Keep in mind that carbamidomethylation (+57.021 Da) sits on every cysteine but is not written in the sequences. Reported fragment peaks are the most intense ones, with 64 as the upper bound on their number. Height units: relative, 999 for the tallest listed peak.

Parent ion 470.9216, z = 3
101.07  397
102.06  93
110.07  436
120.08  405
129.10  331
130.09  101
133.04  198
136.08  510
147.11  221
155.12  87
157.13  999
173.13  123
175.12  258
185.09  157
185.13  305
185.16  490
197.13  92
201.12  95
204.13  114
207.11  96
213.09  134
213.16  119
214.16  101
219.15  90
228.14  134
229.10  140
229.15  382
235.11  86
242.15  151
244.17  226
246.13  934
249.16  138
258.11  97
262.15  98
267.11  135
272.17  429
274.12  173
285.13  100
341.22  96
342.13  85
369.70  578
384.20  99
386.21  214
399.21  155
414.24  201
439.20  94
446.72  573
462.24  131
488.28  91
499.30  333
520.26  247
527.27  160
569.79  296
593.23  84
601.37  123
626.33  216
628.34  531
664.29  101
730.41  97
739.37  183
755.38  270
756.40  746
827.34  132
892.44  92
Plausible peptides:
#1 LVQLVQGM(ox)QHNK (confidence 90%)
Modifications: oxidation on M8
Calculated mass: 1409.7449 Da
Precursor mass error: -1.4 ppm
Matched intensity: 16%
Bond coverage: 3 of 11
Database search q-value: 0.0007
Observed mass: 1409.743 Da
Order not shown by the fragments: L1-V2, L4-N11
Fragment annotation: imm. Q 101.07 | imm. H 110.07 | y1-H2O 129.10 | y1-NH3 130.09 | y1 147.11 | a2 185.16 | b2 213.16 | b3 341.22 | y9-NH3++ 527.27
Probably mixed in: CIVFHEVQHSR (3+), giving y1 175.12 | y2 262.15 | b2 274.12 | y3 399.21 | b4 520.26 | y5 626.33 | y6 755.38 | y7 892.44

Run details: organism=Arabidopsis thaliana. Recorded for this sample: material: anthers; time: flower stage 12-15; genotype: QQS overexpression (35S:QQS-GFP); extract: anti-GFP immunoprecipitation. Cleavage enzyme: trypsin. Instrument and fragmentation method: LTQ, HCD.